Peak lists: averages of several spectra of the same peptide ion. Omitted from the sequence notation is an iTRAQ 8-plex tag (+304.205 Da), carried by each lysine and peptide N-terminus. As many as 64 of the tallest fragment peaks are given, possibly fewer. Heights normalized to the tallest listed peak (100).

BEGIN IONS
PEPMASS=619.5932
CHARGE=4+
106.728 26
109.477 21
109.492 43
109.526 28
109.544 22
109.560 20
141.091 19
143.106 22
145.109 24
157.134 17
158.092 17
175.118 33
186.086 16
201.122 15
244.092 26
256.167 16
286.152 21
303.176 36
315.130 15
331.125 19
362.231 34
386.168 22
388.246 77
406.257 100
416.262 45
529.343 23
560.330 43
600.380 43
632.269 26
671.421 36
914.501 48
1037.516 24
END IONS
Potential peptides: {"TPGFSGADLANLLNEAAILAGR": "probable"}
PTMs: only the fixed ones
Explained intensity: 60%
Bonds covered: 10 of 21
Order taken from the database: P2-G3, F4-D8, L9-L13, N14-E15, A20-G21
What each peak is: 406.257 = b1; 914.501 = y9; 416.262 = y4; 560.330 = b3; 600.380 = y6; 303.176 = y3; 671.421 = y7; 175.118 = y1; 244.092 = NE internal; 1037.516 = b8; 529.343 = y5; 386.168 = NEAA internal; 286.152 = y3-NH3; 331.125 = SGAD internal; 158.092 = y1-NH3; 256.167 = AAI internal; 186.086 = AN internal; 315.130 = NEA internal

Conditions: Sample source (organism): Arabidopsis thaliana. MS/MS fragmentation: HCD.